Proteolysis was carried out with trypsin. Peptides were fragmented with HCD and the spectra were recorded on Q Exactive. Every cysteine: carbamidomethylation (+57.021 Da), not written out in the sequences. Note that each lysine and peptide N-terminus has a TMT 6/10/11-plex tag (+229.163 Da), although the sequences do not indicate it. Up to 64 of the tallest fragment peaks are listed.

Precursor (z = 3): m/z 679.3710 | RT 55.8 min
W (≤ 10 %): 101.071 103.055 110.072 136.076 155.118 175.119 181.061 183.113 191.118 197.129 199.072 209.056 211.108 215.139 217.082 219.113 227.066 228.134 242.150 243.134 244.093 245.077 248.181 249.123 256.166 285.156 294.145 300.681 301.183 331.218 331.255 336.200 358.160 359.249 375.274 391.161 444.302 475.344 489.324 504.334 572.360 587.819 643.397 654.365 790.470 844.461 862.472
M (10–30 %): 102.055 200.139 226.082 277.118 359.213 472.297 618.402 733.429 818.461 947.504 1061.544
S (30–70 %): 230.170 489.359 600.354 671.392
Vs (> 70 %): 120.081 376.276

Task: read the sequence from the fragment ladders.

Neutral precursor mass: 2035.091 Da, from m/z 679.3710 at charge 3+.

y ions read from the C-terminal end; the starting point is water plus a proton (19.018):
y1 376.276: +357.258 = K(+229.16)
y2 489.359: +113.083 = L/I
y3 618.402: +129.043 = E
y4 733.429: +115.027 = D
y5 862.472: +129.043 = E
What is left from the last y ion to MH+: 1173.63 = a stretch of undetermined residues

b-ion series, N-terminus onward, starting at 1.007 (a proton):
b1 359.213: +358.206 = E with the terminal +229.16
b2 472.297: +113.084 = L/I
b3 600.354: +128.057 = Q
b4 671.392: +71.038 = A
b5 818.461: +147.069 = F
b6 947.504: +129.043 = E
b7 1061.544: +114.040 = N

b 1061.544 plus y 862.472 differs from the neutral mass plus two protons by 113.09 = L/I

Calculated mass 2035.088 Da; matched peptide ELQAFENIEDEIK. The ladders do not distinguish L from I.

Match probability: 99%
Ions assigned:
Imm-Q	101.071
Imm-E	102.055
Imm-F	120.081
internal-AF-CO	191.118
internal-NI-CO	200.139
internal-IE-CO	215.139
internal-ED-CO	217.082
internal-AF	219.113
internal-EN-H2O	226.082
internal-ED-H2O	227.066
internal-NI	228.134
cleaved tag	230.170
internal-LQ	242.150
internal-IE	243.134
internal-EN	244.093
internal-ED	245.077
internal-FE-CO	249.123
internal-FE	277.118
a1	331.218
internal-IED	358.160
b1	359.213
y1-NH3	359.249
y1	376.276
internal-FEN	391.161
a2	444.302
b2	472.297
y2	489.359
a3	572.360
b3	600.354
y3	618.402
a4	643.397
b4-NH3	654.365
b4	671.392
y4	733.429
a5	790.470
b5	818.461
y5-H2O	844.461
y5	862.472
b6	947.504
b7	1061.544